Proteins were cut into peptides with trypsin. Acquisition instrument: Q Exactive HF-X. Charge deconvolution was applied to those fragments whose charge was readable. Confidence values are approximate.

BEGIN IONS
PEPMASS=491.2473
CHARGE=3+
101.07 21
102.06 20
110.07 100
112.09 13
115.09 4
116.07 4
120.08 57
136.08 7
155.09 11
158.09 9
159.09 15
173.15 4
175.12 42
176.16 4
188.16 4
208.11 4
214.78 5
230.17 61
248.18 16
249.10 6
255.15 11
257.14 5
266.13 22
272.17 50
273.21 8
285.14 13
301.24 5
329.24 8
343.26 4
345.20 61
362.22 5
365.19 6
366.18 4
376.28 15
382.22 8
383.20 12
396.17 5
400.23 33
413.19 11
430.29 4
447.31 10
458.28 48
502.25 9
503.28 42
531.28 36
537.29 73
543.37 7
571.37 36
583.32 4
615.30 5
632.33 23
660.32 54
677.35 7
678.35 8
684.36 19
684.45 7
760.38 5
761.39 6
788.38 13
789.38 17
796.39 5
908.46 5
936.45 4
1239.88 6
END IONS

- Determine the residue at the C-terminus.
  Arginine [R].

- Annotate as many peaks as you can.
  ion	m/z
y_1+ +R	175.12
y_2+ +P	272.17
y_3+ +Q	400.23
y_4+ +H	537.29
y_5+ +F	684.36
b_1+ +(tmt)-D	345.20
b_2+ +W	531.28
b_3+ +E	660.32
b_4+ +Q	788.38
y_1-NH3+	158.09
y_2-NH3+	255.15
y_3-H2O+	382.22
y_3-NH3+	383.20
a_2+	503.28
a_3+	632.33
a_4+	760.38
FH-CO internal	257.14
HQ internal	266.13
FH internal	285.14
QFH internal	413.19
imm Q	101.07
imm E	102.06
imm H	110.07
imm R-NH3	112.09
imm F	120.08
imm W	159.09
intact tag	230.17

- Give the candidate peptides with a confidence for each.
  (tmt)-DWEQFHQPR [near certain]

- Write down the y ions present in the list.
  y1, y2, y3, y4 and y5.

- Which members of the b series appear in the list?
  b1, b2, b3 and b4.

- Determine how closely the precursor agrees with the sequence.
  The calculated m/z is 491.2475, so the error is -0.4 ppm.

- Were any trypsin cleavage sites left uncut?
  No.